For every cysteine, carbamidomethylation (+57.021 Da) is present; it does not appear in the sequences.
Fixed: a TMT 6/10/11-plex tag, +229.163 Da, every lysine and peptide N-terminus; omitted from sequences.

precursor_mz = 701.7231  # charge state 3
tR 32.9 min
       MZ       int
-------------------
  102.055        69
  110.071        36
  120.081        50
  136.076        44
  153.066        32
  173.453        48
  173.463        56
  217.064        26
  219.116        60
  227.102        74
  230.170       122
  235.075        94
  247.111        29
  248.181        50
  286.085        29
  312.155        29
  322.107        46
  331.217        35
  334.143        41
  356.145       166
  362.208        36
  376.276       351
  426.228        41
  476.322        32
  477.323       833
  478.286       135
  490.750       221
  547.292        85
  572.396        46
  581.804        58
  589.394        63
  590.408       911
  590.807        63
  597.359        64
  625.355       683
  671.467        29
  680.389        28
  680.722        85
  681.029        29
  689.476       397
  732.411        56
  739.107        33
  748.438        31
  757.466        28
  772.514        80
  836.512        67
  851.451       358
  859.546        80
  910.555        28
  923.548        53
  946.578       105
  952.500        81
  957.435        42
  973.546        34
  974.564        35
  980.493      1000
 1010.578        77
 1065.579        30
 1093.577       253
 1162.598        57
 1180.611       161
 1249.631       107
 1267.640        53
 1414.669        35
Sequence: TFFPEEISSM[Oxidation]VLTK
Reliability: 99%
Mods: oxidation on M10 | Monoisotopic mass: 2102.1375 Da | Share of listed intensity explained: 84% | Bonds covered: 12 of 13 | Protein: Heat shock-related 70 kDa protein 2 (HSPA2, P54652) | Protein's organism: Homo sapiens | Residues the ladder does not order: P4-E5
Fragment assignments:
102.055  imm E
120.081  imm F
217.064  SM[Oxidation]-H2O internal
219.116  M[Oxidation]V-CO internal
227.102  PE internal
230.170  intact tag
235.075  SM[Oxidation] internal
247.111  M[Oxidation]V internal
322.107  SSM[Oxidation] internal
331.217  b(1)
334.143  SM[Oxidation]V internal
356.145  PEE internal
376.276  y(1)
477.323  y(2)
478.286  b(2)
572.396  y(3)-H2O
590.408  y(3)
597.359  a(3)
625.355  b(3)
671.467  y(4)-H2O
680.389  precursor-CH4SO 3+
689.476  y(4)
772.514  y(5)-CH4SO
836.512  y(5)
851.451  b(5)
859.546  y(6)-CH4SO
923.548  y(6)
946.578  y(7)-CH4SO
952.500  a(6)
980.493  b(6)
1010.578  y(7)
1065.579  a(7)
1093.577  b(7)
1162.598  b(8)-H2O
1180.611  b(8)
1249.631  b(9)-H2O
1267.640  b(9)
1414.669  b(10)

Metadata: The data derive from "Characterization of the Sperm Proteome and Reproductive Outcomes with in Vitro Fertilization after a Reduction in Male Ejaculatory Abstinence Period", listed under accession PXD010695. The sample is from Homo sapiens. Recorded for this sample: material: sperm from semen; clinical group: normal. The proteins were cleaved with trypsin. MS instrument: Orbitrap Fusion | fragmentation: HCD.